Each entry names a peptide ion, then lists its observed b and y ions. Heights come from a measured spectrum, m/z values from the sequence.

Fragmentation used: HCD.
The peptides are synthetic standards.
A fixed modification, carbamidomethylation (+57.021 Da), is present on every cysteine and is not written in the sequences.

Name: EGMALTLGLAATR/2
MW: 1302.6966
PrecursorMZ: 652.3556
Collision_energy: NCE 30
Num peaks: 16
175.119 4 y1
187.071 12 b2
276.167 3 y2
318.112 18 b3
347.204 7 y3
389.149 13 b4
418.241 14 y4
502.233 4 b5
531.325 9 y5
588.346 70 y6
603.281 2 b6
701.430 45 y7
802.478 100 y8
915.562 41 y9
986.599 27 y10
1117.640 2 y11

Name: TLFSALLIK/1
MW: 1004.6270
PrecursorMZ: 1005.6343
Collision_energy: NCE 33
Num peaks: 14
147.113 13 y1
215.139 24 b2
260.197 16 y2
362.207 19 b3
373.281 37 y3
449.239 12 b4
486.365 38 y4
520.277 64 b5
557.402 17 y5
633.361 100 b6
644.434 16 y6
746.445 52 b7
791.503 19 y7
859.529 9 b8

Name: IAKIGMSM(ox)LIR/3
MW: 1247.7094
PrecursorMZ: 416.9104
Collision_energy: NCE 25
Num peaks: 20
175.119 8 y1
185.128 9 b2
274.665 2 y4++
288.203 10 y2
313.223 8 b3
318.181 5 y5++
401.287 22 y3
426.307 1 b4
468.754 4 y8++
483.329 1 b5
532.801 45 y9++
548.323 7 y4
568.320 100 y10++
614.369 3 b6
635.354 13 y5
701.401 2 b7
766.395 3 y6
823.416 21 y7
848.437 1 b8
936.501 18 y8

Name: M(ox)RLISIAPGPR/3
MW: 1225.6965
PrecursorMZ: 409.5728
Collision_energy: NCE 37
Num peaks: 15
175.119 12 y1
213.627 25 y4++
272.172 9 y2
304.144 5 b2
309.176 2 b5++
329.193 29 y3
417.228 7 b3
426.246 100 y4
497.283 20 y5
530.312 9 b4
610.367 4 y6
617.344 35 b5
697.399 2 y7
730.428 9 b6
801.465 1 b7

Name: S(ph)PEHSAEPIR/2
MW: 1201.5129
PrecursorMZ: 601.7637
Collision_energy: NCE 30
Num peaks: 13
175.119 14 y1
265.058 3 b2
385.256 18 y3
394.101 3 b3
405.217 100 y7++
469.738 10 y8++
514.298 7 y4
518.265 35 y9++
531.160 3 b4
585.336 12 y5
672.367 41 y6
809.426 61 y7
938.469 5 y8

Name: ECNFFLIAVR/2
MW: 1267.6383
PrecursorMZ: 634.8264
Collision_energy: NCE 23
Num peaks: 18
175.119 18 y1
274.187 17 y2
290.081 25 b2
345.224 96 y3
404.123 9 b3
458.309 57 y4
490.290 4 y8++
551.192 11 b4
570.305 10 y9++
571.393 72 y5
698.260 6 b5
718.461 100 y6
811.344 6 b6
865.529 26 y7
924.428 5 b7
979.572 46 y8
995.466 2 b8
1094.534 2 b9

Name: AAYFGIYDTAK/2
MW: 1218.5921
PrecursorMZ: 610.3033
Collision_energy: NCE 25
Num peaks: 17
143.081 11 b2
147.113 1 y1
218.150 2 y2
306.145 39 b3
319.198 4 y3
434.225 5 y4
453.213 4 b4
457.735 5 y8++
510.235 4 b5
539.266 19 y9++
597.288 24 y5
623.319 2 b6
710.372 12 y6
767.393 100 y7
914.462 63 y8
1077.525 18 y9
1148.562 2 y10

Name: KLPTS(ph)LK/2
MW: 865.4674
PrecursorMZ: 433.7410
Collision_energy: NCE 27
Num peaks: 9
147.113 12 y1
242.186 32 b2
260.197 7 y2
313.151 12 y5++
427.195 4 y3
607.285 7 b5
625.296 100 y5
720.369 2 b6
738.380 14 y6